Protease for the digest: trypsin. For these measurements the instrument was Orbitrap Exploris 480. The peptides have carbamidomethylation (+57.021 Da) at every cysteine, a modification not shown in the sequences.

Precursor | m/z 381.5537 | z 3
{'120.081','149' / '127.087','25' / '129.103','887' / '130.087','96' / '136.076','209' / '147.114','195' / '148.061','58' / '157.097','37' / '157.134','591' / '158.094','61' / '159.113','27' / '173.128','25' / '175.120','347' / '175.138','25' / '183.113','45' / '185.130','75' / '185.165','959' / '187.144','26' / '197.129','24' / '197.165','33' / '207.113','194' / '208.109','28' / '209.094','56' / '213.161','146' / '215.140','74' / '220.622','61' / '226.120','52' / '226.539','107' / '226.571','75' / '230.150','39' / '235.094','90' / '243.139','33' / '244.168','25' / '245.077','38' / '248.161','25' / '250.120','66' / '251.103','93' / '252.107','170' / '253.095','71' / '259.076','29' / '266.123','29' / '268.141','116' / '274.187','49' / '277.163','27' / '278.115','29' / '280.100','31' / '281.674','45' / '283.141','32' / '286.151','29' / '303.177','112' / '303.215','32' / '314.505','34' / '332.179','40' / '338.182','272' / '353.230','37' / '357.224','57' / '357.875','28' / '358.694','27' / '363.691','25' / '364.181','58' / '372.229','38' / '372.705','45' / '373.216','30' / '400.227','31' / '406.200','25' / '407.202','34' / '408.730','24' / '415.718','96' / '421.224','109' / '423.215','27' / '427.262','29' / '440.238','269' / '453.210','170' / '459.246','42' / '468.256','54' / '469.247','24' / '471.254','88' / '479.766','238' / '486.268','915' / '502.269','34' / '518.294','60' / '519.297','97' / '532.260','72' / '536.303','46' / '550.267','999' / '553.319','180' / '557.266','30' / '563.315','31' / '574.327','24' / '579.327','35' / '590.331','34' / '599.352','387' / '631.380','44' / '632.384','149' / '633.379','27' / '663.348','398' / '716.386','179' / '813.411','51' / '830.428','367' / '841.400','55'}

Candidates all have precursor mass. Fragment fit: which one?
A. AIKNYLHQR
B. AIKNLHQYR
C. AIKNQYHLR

AIKNYLHQR, labeled A.

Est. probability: 99%
Labelled peaks: 136.076 [immonium Y] | 157.134 [a2] | 158.094 [y1-17] | 175.120 [y1] | 185.130 [b2] | 220.622 [y3^2] | 277.163 [y4^2] | 286.151 [y2-17] | 303.177 [y2] | 357.875 [y8^3] | 358.694 [y5^2] | 407.202 [y6-17^2] | 415.718 [y6^2] | 423.215 [y3-17] | 427.262 [b4] | 440.238 [y3] | 471.254 [y7-17^2] | 479.766 [y7^2] | 519.297 [internal IKNY] | 536.303 [y8^2] | 553.319 [y4] | 590.331 [b5] | 716.386 [y5] | 813.411 [y6-17] | 830.428 [y6]